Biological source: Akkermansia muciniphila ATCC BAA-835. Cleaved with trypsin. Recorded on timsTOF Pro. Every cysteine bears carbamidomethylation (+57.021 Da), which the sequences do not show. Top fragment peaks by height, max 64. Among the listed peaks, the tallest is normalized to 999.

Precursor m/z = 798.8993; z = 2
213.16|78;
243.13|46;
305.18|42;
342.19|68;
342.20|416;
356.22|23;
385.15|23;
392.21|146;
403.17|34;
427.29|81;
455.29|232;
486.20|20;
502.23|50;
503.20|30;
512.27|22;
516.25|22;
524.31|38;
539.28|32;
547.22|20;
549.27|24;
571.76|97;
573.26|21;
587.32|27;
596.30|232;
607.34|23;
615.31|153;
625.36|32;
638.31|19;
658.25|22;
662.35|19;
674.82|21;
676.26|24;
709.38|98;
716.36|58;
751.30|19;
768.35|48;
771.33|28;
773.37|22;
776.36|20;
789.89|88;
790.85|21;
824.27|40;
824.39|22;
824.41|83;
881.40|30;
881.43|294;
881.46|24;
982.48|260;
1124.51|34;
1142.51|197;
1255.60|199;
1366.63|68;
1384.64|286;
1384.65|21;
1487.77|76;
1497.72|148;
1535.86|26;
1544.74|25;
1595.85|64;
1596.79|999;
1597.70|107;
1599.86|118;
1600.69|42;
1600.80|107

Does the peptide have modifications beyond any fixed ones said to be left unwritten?
No.

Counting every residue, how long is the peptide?
15 residues.

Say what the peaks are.
- y3 +SAK, 305.18
- y4 +S, 392.21
- y5 +F, 539.28
- y6 +G, 596.30
- y7 +L, 709.38
- y8 +D, 824.41
- y9 +G, 881.43
- y10 +T, 982.48
- y11 +C, 1142.51
- y11^2, 571.76
- y12 +L, 1255.60
- y13 +E, 1384.64
- y14 +I, 1497.72
- b2 +VI, 213.16
- b3 +E, 342.20
- b4 +L, 455.29
- b5 +C, 615.31
- b6 +T, 716.36
- y11-H2O, 1124.51
- y13-H2O, 1366.63
- a4, 427.29
- a5, 587.32
- prec-H2O^2, 789.89
- prec, 1596.79
- int(IE), 243.13
- int(IEL), 356.22
- int(ELC-H2O), 385.15
- int(ELC), 403.17
- int(IELC), 516.25

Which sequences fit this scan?
1. VIELCTGDLGFSSAK - 99%

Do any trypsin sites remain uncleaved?
Zero.

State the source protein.
Serine--tRNA ligase (serS, B2UPP6), residues 319 to 333.

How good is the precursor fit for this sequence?
We calculate m/z 798.9005, so the error is -1.5 ppm.